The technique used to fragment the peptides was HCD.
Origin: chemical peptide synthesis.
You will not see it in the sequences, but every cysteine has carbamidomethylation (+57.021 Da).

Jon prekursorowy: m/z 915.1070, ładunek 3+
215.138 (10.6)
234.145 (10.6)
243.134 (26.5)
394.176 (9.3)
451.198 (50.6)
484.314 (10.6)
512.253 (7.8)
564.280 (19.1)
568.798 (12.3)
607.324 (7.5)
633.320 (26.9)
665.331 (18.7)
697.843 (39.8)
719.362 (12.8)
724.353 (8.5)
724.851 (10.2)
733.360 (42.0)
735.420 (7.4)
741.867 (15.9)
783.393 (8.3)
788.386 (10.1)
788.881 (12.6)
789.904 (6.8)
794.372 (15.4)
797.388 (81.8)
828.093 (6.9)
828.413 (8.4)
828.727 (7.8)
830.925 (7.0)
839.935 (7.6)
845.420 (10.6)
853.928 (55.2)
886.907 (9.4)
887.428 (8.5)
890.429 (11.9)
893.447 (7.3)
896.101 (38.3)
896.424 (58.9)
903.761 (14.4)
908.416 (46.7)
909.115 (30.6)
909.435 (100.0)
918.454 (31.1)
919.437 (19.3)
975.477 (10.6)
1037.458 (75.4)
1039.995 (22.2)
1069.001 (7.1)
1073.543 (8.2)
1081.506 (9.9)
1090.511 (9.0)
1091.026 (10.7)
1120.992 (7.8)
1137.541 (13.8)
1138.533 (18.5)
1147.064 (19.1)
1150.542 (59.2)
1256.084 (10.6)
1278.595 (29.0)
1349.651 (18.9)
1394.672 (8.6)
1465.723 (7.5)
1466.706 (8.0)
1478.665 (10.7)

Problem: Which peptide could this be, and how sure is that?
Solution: IEVQHKQCLEEAQLENETIGCSK, 0.99

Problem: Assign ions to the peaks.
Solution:
909.435 precursor-NH3+++
797.388 b13++
1037.458 y9
1150.542 y10
853.928 b14++
451.198 y4
908.416 y8
733.360 b12++
697.843 b11++
918.454 b15++
909.115 precursor-H2O+++
1278.595 y11
633.320 b10++
243.134 b2
1039.995 b17++
1147.064 b19++
564.280 y5
1349.651 y12
665.331 y6
794.372 y7
1137.541 y19++
788.881 b13-NH3++
568.798 b9++
1478.665 y13
234.145 y2
845.420 b14-NH3++
215.138 a2
975.477 b16++
724.851 b12-NH3++
788.386 b13-H2O++
1081.506 b18-H2O++
394.176 y3
1090.511 b18++
1394.672 b11
724.353 b12-H2O++
512.253 b8++
1465.723 b12
607.324 b5
735.420 b6
1069.001 y18++

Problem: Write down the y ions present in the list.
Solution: y2, y3, y4, y5, y6, y7, y8, y9, y10, y11, y12, y13, y18 and y19.

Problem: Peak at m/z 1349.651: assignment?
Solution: Ion y12 is the peak at m/z 1349.651: the last 12 residues (AQLENETIGCSK), charge 1+.